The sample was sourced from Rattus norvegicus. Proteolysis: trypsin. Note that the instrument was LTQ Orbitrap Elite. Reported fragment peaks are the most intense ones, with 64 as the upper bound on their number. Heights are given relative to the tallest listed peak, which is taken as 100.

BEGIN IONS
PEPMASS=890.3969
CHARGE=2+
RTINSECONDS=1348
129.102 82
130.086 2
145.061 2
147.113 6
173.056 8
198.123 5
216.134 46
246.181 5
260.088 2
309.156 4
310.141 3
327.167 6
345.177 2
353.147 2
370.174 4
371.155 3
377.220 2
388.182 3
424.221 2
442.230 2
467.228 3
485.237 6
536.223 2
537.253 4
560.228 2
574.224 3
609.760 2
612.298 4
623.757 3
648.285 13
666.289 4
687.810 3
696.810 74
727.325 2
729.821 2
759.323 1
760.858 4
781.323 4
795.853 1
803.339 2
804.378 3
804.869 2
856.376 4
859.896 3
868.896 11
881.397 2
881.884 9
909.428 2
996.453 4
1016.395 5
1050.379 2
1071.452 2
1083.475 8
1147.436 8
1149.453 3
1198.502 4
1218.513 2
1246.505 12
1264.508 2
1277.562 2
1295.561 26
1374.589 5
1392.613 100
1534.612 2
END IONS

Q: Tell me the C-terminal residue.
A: K (lysine).

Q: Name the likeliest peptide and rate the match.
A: [Carbamyl]-ESKPPDSSKDEC[Carbamidomethyl]MVK (good, 90%)

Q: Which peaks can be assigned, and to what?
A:
- y1-H2O, 129.102
- y1-NH3, 130.086
- a1, 145.061
- y1, 147.113
- b1, 173.056
- internal-SK-H2O, 198.123
- internal-SK, 216.134
- y2, 246.181
- b2, 260.088
- internal-PPD, 310.141
- b3-H2O, 370.174
- b3-NH3, 371.155
- y3, 377.220
- b3, 388.182
- b4-H2O, 467.228
- b4, 485.237
- y4, 537.253
- internal-PPDSSK, 612.298
- y11(2+), 648.285
- y5, 666.289
- y12-H2O(2+), 687.810
- y12(2+), 696.810
- y13(2+), 760.858
- y6, 781.323
- y14-NH3(2+), 795.853
- y14(2+), 804.378
- p-H2O(2+), 881.397
- p-NH3(2+), 881.884
- y7, 909.428
- y8, 996.453
- y9, 1083.475
- y10, 1198.502
- y11-H2O, 1277.562
- y11, 1295.561
- y12-H2O, 1374.589
- y12, 1392.613
- b13, 1534.612

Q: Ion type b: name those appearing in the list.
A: b1, b2, b3, b4 and b13.

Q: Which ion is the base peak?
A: At m/z 1392.613: y12, corresponding to the last 12 residues (PPDSSKDECMVK), charge 1+.

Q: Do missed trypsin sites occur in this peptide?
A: Count: 1. Location: after K9.